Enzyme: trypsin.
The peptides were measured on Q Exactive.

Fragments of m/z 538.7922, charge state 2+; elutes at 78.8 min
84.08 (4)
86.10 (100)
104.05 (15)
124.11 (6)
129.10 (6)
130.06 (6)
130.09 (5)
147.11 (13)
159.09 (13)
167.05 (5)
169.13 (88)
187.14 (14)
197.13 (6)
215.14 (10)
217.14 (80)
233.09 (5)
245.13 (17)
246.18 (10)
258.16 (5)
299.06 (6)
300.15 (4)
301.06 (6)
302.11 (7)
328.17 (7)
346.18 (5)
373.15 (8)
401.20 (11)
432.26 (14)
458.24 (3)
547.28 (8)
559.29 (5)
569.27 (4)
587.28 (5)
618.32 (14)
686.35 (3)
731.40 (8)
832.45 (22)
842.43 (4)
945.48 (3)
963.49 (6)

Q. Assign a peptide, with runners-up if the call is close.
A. IMTLADWVK [99%]

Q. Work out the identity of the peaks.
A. 147.11 y1 | 246.18 y2 | 432.26 y3 | 547.28 y4 | 618.32 y5 | 731.40 y6 | 832.45 y7 | 963.49 y8 | 245.13 b2 | 346.18 b3 | 129.10 y1-H2O | 130.09 y1-NH3 | 945.48 y8-H2O | 328.17 b3-H2O | 217.14 a2 | 187.14 internal-TL-CO | 197.13 internal-TL-H2O | 215.14 internal-TL | 233.09 internal-MT | 302.11 internal-DW | 373.15 internal-ADW | 401.20 internal-TLAD | 84.08 Imm-K-NH3 | 86.10 Imm-L/I | 104.05 Imm-M | 159.09 Imm-W

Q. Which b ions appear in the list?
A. b2 and b3.